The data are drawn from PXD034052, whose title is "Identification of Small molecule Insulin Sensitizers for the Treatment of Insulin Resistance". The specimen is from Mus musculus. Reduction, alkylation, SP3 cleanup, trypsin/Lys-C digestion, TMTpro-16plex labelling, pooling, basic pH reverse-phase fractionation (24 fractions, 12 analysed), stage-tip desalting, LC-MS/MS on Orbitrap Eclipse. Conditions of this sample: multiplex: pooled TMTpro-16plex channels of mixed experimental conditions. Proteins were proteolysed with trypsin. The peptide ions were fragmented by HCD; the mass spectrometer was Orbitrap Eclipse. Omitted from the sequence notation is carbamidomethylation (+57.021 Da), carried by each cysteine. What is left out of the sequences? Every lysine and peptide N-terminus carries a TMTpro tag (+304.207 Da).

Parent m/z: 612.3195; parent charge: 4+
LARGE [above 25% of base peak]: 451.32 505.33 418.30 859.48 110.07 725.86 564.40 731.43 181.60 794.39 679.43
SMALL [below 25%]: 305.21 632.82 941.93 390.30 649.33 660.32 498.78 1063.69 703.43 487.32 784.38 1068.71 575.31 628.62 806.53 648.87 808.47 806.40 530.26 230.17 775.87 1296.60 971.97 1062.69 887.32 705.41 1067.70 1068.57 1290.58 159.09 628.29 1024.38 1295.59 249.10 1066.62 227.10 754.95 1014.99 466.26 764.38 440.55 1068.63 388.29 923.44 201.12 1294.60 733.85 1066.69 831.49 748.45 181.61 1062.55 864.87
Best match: ISPEQHWDFTAEDLK with a sodium ion in place of a proton (+21.982 Da) (unlocalised)
Confidence: 0.90
Protein: Dual specificity mitogen-activated protein kinase kinase 4 (Map2k4, P47809); Protein positions: 87-101; Species: Mus musculus; Neutral mass: 2445.249 Da
Peak assignments: y1 451.32, y2 564.40, y3 679.43, y4 808.47, y8^2 632.82, y9^2 725.86, y10^2 794.39, y14^2 1014.99, b1 418.30, b2 505.33, b4 731.43, b5 859.48, b6^2 498.78, b8^2 660.32, b9^2 733.85, b10^2 784.38, b13^2 941.93, b2-18 487.32, a1 390.30, a4 703.43, a5 831.49, int PE 227.10, immonium H 110.07, immonium W 159.09, tag ion 305.21